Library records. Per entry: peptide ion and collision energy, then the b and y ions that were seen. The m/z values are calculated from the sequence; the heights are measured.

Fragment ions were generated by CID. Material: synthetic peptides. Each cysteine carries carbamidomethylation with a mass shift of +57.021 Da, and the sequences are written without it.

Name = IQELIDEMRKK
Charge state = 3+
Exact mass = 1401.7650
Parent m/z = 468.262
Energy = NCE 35
138.108:0.01 <y2 2+>
147.113:0.02 <y1>
216.158:0.01 <y3 2+>
242.150:0.33 <b2>
275.208:0.01 <y2>
281.678:0.04 <y4 2+>
346.200:0.11 <y5 2+>
371.193:0.08 <b3>
403.713:0.04 <y6 2+>
431.309:0.02 <y3>
460.255:0.09 <y7 2+>
484.277:0.03 <b4>
516.797:0.18 <y8 2+>
562.349:0.02 <y4>
564.790:0.01 <b9 2+>
597.361:0.01 <b5>
628.837:0.09 <b10 2+>
645.348:1.00 <y10 2+>
691.392:0.03 <y5>
712.388:0.05 <b6>
806.419:0.02 <y6>
841.430:0.01 <b7>
919.503:0.01 <y7>
972.471:0.01 <b8>
1032.587:0.01 <y8>
1128.572:0.01 <b9>
1161.630:0.01 <y9>

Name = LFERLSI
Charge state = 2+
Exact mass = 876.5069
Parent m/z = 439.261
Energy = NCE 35
132.102:0.03 <y1>
219.134:0.08 <y2>
261.160:0.28 <b2>
309.184:0.01 <y5 2+>
330.197:0.01 <b5 2+>
332.218:0.02 <y3>
373.713:0.14 <b6 2+>
382.719:0.04 <y6 2+>
390.202:0.03 <b3>
488.319:0.08 <y4>
546.303:0.04 <b4>
617.362:1.00 <y5>
659.388:0.15 <b5>
746.420:0.24 <b6>
764.430:0.17 <y6>

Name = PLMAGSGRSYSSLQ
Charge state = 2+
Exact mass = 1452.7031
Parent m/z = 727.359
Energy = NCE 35
211.144:0.12 <b2>
260.160:0.14 <y2>
342.185:0.24 <b3>
347.193:0.07 <y3>
413.222:0.21 <b4>
429.219:0.01 <b9 2+>
434.225:0.14 <y4>
449.225:0.01 <y8 2+>
470.243:0.07 <b5>
492.741:0.01 <y9 2+>
510.750:0.05 <b10 2+>
521.252:0.04 <y10 2+>
554.266:0.09 <b11 2+>
556.770:0.01 <y11 2+>
557.275:0.11 <b6>
597.782:0.41 <b12 2+>
614.297:0.04 <b7>
622.290:0.15 <y12 2+>
654.324:0.58 <b13 2+>
678.832:0.07 <y13 2+>
684.320:0.11 <y6>
770.398:0.25 <b8>
840.421:0.08 <y7>
857.430:0.15 <b9>
897.442:0.37 <y8>
984.474:0.37 <y9>
1020.493:0.53 <b10>
1041.496:1.00 <y10>
1107.525:0.35 <b11>
1112.533:0.73 <y11>
1194.557:0.39 <b12>
1243.574:0.72 <y12>
1307.641:0.94 <b13>
1356.658:0.05 <y13>

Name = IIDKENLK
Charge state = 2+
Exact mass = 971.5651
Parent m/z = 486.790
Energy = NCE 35
147.113:0.02 <y1>
227.175:0.12 <b2>
252.145:0.01 <y4 2+>
260.197:0.01 <y2>
300.174:0.01 <b5 2+>
316.192:0.02 <y5 2+>
342.202:0.05 <b3>
357.195:0.01 <b6 2+>
373.706:0.21 <y6 2+>
374.240:0.21 <y3>
430.248:0.37 <y7 2+>
470.297:0.02 <b4>
503.282:0.08 <y4>
599.340:0.03 <b5>
631.377:0.16 <y5>
713.383:0.03 <b6>
746.404:1.00 <y6>
826.467:0.09 <b7>
859.488:0.10 <y7>

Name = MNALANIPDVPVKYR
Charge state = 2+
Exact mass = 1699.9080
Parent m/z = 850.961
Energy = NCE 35
246.091:0.01 <b2>
317.128:0.04 <b3>
338.182:0.02 <y2>
430.212:0.02 <b4>
466.277:0.03 <y3>
487.277:0.01 <y8 2+>
501.249:0.02 <b5>
565.346:0.01 <y4>
600.840:0.01 <y10 2+>
615.292:0.04 <b6>
636.359:0.04 <y11 2+>
662.398:0.18 <y5>
682.374:0.01 <b13 2+>
692.901:0.05 <y12 2+>
728.376:0.18 <b7>
728.420:0.18 <y13 2+>
761.467:0.25 <y6>
763.905:0.01 <b14 2+>
785.441:0.02 <y14 2+>
825.429:0.01 <b8>
876.494:0.02 <y7>
940.456:0.02 <b9>
973.547:1.00 <y8>
1039.524:0.04 <b10>
1086.631:0.10 <y9>
1136.577:0.01 <b11>
1200.674:0.16 <y10>
1235.645:0.01 <b12>
1271.711:0.10 <y11>
1363.740:0.01 <b13>
1384.795:0.01 <y12>
1455.832:0.01 <y13>
1526.804:0.01 <b14>
1569.875:0.01 <y14>

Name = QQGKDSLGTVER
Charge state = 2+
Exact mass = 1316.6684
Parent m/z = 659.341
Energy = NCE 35
257.124:0.06 <b2>
304.162:0.10 <y2>
314.146:0.03 <b3>
322.654:0.01 <b6 2+>
381.211:0.01 <y7 2+>
403.230:0.12 <y3>
442.241:0.04 <b4>
458.230:0.01 <b9 2+>
502.772:0.13 <y9 2+>
504.278:0.08 <y4>
531.283:0.16 <y10 2+>
557.268:0.10 <b5>
561.299:0.45 <y5>
572.286:0.03 <b11 2+>
595.312:0.15 <y11 2+>
644.300:0.04 <b6>
674.383:0.17 <y6>
757.384:0.04 <b7>
761.415:1.00 <y7>
814.405:0.03 <b8>
876.442:0.78 <y8>
915.453:0.03 <b9>
1004.537:0.05 <y9>
1014.521:0.02 <b10>
1061.559:0.38 <y10>
1143.564:0.07 <b11>
1189.617:0.02 <y11>

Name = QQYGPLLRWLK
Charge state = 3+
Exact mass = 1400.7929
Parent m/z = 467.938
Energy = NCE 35
147.113:0.01 <y1>
257.124:0.01 <b2>
260.197:0.01 <y2>
301.692:0.01 <y4 2+>
358.234:0.02 <y5 2+>
414.776:0.01 <y6 2+>
420.188:0.01 <b3>
446.276:0.01 <y3>
477.209:0.01 <b4>
491.813:1.00 <y8 2+>
571.809:0.01 <b9 2+>
573.345:0.98 <y9 2+>
602.377:0.01 <y4>
628.351:0.04 <b10 2+>
637.374:0.02 <y10 2+>
687.346:0.01 <b6>
715.461:0.01 <y5>
828.545:0.01 <y6>
1142.611:0.01 <b9>